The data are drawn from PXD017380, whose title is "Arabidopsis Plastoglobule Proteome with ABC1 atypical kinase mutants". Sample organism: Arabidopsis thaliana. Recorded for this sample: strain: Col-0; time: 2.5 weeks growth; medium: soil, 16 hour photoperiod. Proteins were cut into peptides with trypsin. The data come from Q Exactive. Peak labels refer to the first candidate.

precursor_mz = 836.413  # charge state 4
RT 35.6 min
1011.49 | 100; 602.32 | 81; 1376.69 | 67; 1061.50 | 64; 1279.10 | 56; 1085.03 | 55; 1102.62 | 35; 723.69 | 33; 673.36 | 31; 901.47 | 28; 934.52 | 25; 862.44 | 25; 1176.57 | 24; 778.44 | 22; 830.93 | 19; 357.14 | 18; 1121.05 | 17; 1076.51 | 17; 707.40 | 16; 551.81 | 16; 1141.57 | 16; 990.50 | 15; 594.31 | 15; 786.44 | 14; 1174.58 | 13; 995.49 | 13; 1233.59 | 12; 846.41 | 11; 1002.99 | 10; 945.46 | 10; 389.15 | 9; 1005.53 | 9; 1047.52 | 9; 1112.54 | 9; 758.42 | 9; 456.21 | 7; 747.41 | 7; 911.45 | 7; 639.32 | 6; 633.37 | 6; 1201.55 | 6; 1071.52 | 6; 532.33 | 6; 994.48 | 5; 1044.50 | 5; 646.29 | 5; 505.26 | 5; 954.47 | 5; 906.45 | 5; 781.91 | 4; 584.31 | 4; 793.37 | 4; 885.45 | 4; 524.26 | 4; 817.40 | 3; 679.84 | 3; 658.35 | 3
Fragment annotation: 505.26 [y5], 602.32 [y6 +P], 673.36 [y7 +A], 786.44 [y8 +L], 901.47 [y9 +D], 1061.50 [y10 +C[Carbamidomethyl]], 1174.58 [y11 +L], 532.33 [b4], 633.37 [b5 +T], 747.41 [b6 +N], 862.44 [b7 +D], 990.50 [b8 +Q], 1047.52 [b9 +G], 524.26 [b9^2], 1176.57 [b10 +E], 639.32 [b11^2 +T], 1376.69 [b12 +V], 830.93 [b15^2 +KGV], 954.47 [b17^2 +C[Carbamidomethyl]S], 1011.49 [b18^2 +N], 1085.03 [b19^2 +F], 723.69 [b19^3], 1141.57 [b20^2 +L], 1279.10 [b22^2 +C[Carbamidomethyl]D], 584.31 [y6-H2O], 679.84 [b12-H2O^2], 945.46 [b17-H2O^2], 1002.99 [b18-NH3^2], 1076.51 [b19-NH3^2], 456.21 [PGSDV internal]
Proposed sequence: RLVYTNDQGETVKGVC[Carbamidomethyl]SNFLC[Carbamidomethyl]DLAPGSDVK 0.99
Modifications: carbamidomethylation on C16 and carbamidomethylation on C21 | Molecular formula: C142H228N40O49S2 | Intensity explained: 72% | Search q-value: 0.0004 | Observed mass: 3341.623 Da